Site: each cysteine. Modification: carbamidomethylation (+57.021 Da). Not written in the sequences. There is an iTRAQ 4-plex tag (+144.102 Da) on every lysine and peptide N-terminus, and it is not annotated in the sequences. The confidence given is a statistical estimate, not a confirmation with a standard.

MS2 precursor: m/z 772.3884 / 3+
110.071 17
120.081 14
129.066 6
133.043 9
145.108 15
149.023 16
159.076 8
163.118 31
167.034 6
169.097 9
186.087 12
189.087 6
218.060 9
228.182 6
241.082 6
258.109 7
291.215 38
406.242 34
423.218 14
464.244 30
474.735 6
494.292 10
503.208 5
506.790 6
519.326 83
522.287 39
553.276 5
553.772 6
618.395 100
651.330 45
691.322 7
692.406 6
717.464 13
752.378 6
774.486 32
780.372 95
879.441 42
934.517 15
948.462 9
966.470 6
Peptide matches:
#1 MFVEEVSTGQECGVVLDK (99%)
Mods: only the fixed ones
Monoisotopic mass: 2314.1429 Da
Bonds covered: 13 of 17
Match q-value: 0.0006
Species: Homo sapiens
Order not fixed by the main ion series: M1-F2, T8-E11
Fragment matches: 291.22 [y1] | 406.24 [y2] | 519.33 [y3] | 618.40 [y4] | 717.46 [y5] | 774.49 [y6] | 934.52 [y7] | 423.22 [b2] | 522.29 [b3] | 651.33 [b4] | 780.37 [b5] | 879.44 [b6] | 966.47 [b7] | 948.46 [b7-H2O] | 494.29 [a3] | 752.38 [a5] | 159.08 [internal-TG] | 186.09 [internal-GQ] | 189.09 [internal-ST] | 218.06 [internal-CG] | 258.11 [internal-QE] | 120.08 [imm F] | 133.04 [imm C(cam)]

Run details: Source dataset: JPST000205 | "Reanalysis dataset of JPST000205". Taxonomy: Homo sapiens. Quantitative proteomics comparing a metastatic clone of the colorectal cancer cell line HCT116 with its non-metastatic parent clone. Samples were iTRAQ 4-plex labelled (metastatic: 116/117. Recorded for this sample: strain: HCT116; material: cells; health: colorectal cancer; itraq mix: metastatic clone (116, 117) vs non-metastatic parent clone (114, 115). Enzyme used for proteolysis: trypsin. Recorded on LTQ Orbitrap Velos.